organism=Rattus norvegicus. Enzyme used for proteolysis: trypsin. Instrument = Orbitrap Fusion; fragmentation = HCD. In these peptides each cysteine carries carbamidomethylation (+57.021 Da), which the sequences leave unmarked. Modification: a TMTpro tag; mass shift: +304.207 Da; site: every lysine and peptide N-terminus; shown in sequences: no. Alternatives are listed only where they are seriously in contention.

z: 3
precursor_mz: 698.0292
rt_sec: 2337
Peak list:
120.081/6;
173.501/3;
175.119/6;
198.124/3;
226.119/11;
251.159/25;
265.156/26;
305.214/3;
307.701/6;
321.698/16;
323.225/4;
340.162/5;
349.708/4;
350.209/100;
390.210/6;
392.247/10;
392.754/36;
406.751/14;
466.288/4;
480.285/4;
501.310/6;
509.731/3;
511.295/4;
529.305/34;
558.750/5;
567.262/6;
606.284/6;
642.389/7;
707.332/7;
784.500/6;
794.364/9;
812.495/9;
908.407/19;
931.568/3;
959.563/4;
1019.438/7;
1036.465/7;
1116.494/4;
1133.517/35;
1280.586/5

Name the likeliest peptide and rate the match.
1. SHLGIFPQNSTSETNR (firm)

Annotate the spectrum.
120.081	F immonium
175.119	y1
198.124	int. PQ-CO
226.119	int. PQ
265.156	b2++
305.214	intact tag
321.698	b3++
340.162	int. PQN
350.209	b4++
390.210	y3
392.247	b1
406.751	b5++
480.285	b6++
501.310	a2
509.731	y9-H2O++
511.295	b2-H2O
529.305	b2
558.750	y10-NH3++
567.262	y10++
606.284	y5
642.389	b3
707.332	y6
784.500	a5
794.364	y7
812.495	b5
908.407	y8
931.568	a6
959.563	b6
1019.438	y9-NH3
1036.465	y9
1116.494	y10-NH3
1133.517	y10
1280.586	y11

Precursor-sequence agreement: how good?
The calculated m/z equals 698.0296; accordingly, the error equals -0.6 ppm.

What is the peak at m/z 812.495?
m/z 812.495, ion b5, the first 5 residues (SHLGI), charge 1+.

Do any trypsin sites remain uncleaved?
None.

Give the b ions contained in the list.
b1, b2, b3, b4, b5 and b6.